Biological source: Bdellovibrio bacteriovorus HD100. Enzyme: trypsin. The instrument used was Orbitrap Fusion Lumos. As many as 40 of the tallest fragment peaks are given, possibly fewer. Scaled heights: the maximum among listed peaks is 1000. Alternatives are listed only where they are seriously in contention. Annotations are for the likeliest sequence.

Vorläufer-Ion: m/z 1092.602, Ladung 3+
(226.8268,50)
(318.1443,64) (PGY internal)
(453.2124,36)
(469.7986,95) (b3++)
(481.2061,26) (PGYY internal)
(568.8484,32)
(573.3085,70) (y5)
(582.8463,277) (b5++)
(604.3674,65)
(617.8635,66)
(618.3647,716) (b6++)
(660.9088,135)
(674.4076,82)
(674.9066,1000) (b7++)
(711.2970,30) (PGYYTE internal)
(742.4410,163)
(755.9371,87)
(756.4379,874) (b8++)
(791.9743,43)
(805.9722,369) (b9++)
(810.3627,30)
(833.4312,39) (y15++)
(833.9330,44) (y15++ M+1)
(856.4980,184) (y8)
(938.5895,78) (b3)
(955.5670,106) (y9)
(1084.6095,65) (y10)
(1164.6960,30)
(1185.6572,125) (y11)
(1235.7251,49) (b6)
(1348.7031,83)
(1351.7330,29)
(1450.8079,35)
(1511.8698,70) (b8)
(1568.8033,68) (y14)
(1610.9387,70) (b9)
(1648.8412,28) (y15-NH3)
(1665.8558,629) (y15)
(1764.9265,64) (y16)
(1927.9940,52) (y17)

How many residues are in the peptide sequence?
A total of 24 residues.

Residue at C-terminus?
Arginine [R].

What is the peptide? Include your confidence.
[+304.2071]-SK[+304.2071]NPEAIYVPGYYTEVGLIAQQAR, probability 0.99